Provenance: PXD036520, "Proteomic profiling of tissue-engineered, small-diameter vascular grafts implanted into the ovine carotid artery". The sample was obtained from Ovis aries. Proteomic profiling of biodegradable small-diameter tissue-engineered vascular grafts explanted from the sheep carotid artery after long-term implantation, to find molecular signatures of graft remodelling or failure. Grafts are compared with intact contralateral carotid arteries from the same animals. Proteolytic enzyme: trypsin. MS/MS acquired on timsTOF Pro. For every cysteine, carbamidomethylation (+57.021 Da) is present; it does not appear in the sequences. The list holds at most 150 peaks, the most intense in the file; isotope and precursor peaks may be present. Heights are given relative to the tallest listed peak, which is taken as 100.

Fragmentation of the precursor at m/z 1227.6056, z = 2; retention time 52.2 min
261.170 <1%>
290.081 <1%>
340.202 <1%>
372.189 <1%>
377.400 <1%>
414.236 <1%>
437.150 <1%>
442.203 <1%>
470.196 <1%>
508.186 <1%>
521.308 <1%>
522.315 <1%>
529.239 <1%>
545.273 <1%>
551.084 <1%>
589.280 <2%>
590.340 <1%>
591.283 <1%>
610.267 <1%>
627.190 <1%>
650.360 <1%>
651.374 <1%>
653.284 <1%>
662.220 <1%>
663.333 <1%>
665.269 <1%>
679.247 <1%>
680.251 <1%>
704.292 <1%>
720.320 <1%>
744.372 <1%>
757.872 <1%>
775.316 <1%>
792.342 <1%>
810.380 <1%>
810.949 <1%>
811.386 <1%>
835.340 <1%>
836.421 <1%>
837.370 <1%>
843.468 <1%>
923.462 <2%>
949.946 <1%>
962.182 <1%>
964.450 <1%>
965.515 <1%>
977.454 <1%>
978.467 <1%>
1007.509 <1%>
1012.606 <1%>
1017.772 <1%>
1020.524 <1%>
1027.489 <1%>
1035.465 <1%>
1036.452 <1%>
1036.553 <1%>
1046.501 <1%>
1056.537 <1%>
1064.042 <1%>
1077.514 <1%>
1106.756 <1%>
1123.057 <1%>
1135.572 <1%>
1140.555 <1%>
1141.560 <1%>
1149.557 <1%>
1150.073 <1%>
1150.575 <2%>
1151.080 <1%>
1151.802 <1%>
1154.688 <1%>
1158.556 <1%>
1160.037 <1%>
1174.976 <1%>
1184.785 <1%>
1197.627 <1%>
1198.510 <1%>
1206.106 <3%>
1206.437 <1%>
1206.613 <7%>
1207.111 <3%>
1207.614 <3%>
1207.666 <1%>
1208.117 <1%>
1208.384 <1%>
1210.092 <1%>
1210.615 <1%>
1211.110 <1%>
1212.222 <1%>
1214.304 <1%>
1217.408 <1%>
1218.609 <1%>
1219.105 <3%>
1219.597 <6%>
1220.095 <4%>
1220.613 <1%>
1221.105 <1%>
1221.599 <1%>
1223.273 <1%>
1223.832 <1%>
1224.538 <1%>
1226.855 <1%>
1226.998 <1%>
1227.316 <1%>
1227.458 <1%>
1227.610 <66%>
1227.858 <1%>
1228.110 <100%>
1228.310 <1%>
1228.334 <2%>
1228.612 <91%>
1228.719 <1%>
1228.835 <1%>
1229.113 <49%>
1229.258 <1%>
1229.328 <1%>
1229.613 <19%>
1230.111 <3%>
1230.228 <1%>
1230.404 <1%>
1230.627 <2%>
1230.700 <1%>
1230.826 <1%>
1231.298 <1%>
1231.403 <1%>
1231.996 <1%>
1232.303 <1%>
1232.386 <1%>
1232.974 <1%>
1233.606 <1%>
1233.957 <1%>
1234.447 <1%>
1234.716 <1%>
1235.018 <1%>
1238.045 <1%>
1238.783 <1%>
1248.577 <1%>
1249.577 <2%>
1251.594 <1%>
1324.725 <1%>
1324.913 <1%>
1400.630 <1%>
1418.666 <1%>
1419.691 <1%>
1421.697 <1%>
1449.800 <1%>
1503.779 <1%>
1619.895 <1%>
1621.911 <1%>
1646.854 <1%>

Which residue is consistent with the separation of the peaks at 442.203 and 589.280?
The gap is 147.077, which matches phenylalanine (F), residue mass 147.068.

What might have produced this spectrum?
[+43.0058]-IGNNFMDGLKDGIILCEFINK (prob. 85%) or another sequence or form (prob. 15%)

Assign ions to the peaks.
442.203: b4
521.308: y4
589.280: b5
650.360: y5
720.320: b6
757.872: b14-NH3++
810.380: y6
811.386: y6 iso1
835.340: b7
923.462: y7
1036.553: y8
1064.042: y18++
1140.555: y20-H2O++
1149.557: y20++
1218.609: prec-H2O++
1219.105: prec-NH3++
1219.597: prec-NH3++ iso1
1220.095: prec-NH3++ iso2
1227.610: prec++
1228.110: prec++ iso1
1228.612: prec++ iso2
1229.113: prec++ iso3
1248.577: b11
1418.666: b13
1449.800: y12
1619.895: y14

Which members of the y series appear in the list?
y4, y5, y6, y7, y8, y12, y14, y18 and y20.

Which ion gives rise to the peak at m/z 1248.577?
m/z 1248.577 is labelled b11, which refers to the first 11 residues (IGNNFMDGLKD), charge 1+.

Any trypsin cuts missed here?
Missed sites: 1, after K10.